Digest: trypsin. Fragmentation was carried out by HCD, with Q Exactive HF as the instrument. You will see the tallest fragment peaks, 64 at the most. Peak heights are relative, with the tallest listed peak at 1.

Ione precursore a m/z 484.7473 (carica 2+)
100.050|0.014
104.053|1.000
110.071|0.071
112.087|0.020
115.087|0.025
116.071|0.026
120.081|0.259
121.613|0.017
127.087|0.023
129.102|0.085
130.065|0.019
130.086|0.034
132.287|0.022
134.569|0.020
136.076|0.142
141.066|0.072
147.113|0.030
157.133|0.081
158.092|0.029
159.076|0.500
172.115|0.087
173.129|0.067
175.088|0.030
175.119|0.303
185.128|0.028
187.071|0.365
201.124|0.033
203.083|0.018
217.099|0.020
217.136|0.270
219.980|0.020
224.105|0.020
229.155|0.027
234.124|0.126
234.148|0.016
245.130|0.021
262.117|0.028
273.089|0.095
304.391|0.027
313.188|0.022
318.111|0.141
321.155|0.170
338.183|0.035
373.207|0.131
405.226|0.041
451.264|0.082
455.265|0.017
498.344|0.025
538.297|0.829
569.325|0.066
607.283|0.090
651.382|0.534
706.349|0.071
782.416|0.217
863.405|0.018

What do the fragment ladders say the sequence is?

The precursor at m/z 484.7473 with charge 2+ has a neutral mass of 967.480 Da.

y ladder from the C-terminus, baseline water + proton = 19.018:
y1 175.119: +156.101 = R
y2 338.183: +163.064 = Y
y3 451.264: +113.081 = L/I
y4 538.297: +87.033 = S
y5 651.382: +113.085 = L/I
y6 782.416: +131.034 = M
From: last y ion; to: whole peptide (MH+); difference: 186.07 = a gap that fits W, or A + D, or E + G (order open)

The b-ion series, read from the N-terminus, with a start of 1.007 (one proton):
b? 187.071: +186.064 = a gap that fits W, or A + D, or E + G (order open)
b? 318.111: +131.040 = M

What the steps support is (186.064 Da)MLSLYR; they leave the rest open. Each L may be isoleucine.

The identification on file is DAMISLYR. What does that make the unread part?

DA accounts for the 186.064 gap (calc. 186.064).
Total: 967.480 Da calculated, 967.480 Da from the precursor.

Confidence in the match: firm, 99%
Peak assignments:
ion	m/z
y1	175.119
y2	338.183
y3	451.264
y4	538.297
y5	651.382
y6	782.416
b2	187.071
b3	318.111
y1-NH3	158.092
y2-NH3	321.155
a2	159.076
internal IS-CO	173.129
internal AM-CO	175.088
internal IS	201.124
internal AM	203.083
internal MI-CO	217.136
internal MI	245.130
immonium M	104.053
immonium R-NH3	112.087
immonium Y	136.076